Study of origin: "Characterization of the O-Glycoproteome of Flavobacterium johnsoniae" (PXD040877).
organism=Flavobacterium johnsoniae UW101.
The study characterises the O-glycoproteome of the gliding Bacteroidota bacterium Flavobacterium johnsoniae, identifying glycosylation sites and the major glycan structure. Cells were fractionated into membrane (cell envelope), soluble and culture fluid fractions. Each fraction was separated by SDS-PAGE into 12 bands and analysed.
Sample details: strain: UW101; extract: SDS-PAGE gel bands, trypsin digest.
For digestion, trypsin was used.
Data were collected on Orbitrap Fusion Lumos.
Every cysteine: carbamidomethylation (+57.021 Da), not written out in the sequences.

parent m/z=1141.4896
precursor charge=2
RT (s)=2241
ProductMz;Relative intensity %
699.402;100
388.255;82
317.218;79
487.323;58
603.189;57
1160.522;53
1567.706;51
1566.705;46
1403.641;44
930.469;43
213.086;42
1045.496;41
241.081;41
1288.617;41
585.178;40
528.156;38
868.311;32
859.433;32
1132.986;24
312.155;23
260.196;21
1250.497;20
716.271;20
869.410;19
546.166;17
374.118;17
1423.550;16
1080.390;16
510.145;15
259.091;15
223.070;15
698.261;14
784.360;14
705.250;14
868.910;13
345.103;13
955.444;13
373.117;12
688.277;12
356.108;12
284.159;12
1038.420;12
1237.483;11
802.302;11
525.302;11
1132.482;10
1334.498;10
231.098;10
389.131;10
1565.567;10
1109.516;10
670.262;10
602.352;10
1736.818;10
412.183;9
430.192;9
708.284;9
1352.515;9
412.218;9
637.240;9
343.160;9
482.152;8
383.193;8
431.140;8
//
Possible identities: {"(+42.01)-DTDGDGIYDKDDACPDVAGLK": 0.85}
Molecular formula: C94H144N24O40S | Monoisotopic mass: 2280.9692 Da | Precursor error: -2.0 ppm | Share of listed intensity explained: 84% | Bonds covered: 18 of 20 | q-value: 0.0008 | Protein match: OmpA/MotB domain protein (Fjoh_0697, A5FM39) | Position in protein: 220-240 | Species: Flavobacterium johnsoniae | Measured neutral mass: 2280.965 Da | Residues the ladder does not order: D1-T2, L20-K21
Peak annotations: internal PD = 213.086, a2 = 231.098, b2-H2O = 241.081, b2 = 259.091, y2 = 260.196, internal PDV = 312.155, y3 = 317.218, internal GDGI = 343.160, internal DGDG = 345.103, b3-H2O = 356.108, internal CPD = 373.117, b3 = 374.118, internal PDVA = 383.193, y4 = 388.255, internal TDGD = 389.131, internal KDDA = 430.192, b4 = 431.140, y5 = 487.323, b5-H2O = 528.156, b5 = 546.166, b6-H2O = 585.178, y6 = 602.352, b6 = 603.189, a7 = 688.277, b7-H2O = 698.261, y7 = 699.402, b7 = 716.271, y8 = 859.433, y16++ = 868.910, y16++ isotope = 869.410, y9 = 930.469, y10 = 1045.496, precursor-H2O++ = 1132.482, precursor-NH3++ = 1132.986, y11 = 1160.522, b11 = 1237.483, y12 = 1288.617, b12-H2O = 1334.498, b12 = 1352.515, y13 = 1403.641, b13 = 1423.550, b14-H2O = 1565.567, y14 = 1566.705, y14 isotope = 1567.706, y16 = 1736.818